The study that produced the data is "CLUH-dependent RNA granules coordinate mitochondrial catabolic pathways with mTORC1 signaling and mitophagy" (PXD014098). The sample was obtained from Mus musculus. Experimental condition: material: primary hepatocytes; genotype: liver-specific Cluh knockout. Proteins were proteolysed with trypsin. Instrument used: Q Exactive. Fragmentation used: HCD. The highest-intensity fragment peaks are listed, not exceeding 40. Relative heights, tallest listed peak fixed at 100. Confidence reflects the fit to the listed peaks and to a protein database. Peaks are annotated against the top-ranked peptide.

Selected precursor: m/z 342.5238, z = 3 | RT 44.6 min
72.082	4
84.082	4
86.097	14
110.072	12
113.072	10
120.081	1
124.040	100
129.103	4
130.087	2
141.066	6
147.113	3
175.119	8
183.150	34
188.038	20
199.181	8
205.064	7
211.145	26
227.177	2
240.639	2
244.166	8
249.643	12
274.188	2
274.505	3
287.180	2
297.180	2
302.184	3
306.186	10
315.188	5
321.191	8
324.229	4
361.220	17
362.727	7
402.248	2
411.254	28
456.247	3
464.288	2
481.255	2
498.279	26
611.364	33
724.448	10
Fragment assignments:
| m/z | ion |
|---|---|
| 175.12 | y1 |
| 274.19 | y2 |
| 361.22 | y3 |
| 498.28 | y4 |
| 249.64 | y4^2 |
| 611.36 | y5 |
| 306.19 | y5^2 |
| 724.45 | y6 |
| 362.73 | y6^2 |
| 411.25 | y7^2 |
| 274.51 | y7^3 |
| 205.06 | b2 |
| 481.26 | y4-NH3 |
| 240.64 | y4-H2O^2 |
| 297.18 | y5-H2O^2 |
| 402.25 | y7-H2O^2 |
| 141.07 | b2-CH4SO |
| 464.29 | b5-CH4SO |
| 321.19 | precursor-CH4SO^3 |
| 183.15 | int. PL-CO |
| 199.18 | int. LL-CO |
| 211.15 | int. PL |
| 227.18 | int. LL |
| 324.23 | int. PLL |
| 72.08 | immonium V |
| 86.10 | immonium L/I |
| 110.07 | immonium H |
Suggested sequence: GM(+15.99)PLLHSVR
P(correct): 99%
Modified residues: oxidation on M2
Elemental formula: C44H76N14O12S
Precursor mass error: +0.8 ppm
Intensity explained: 64%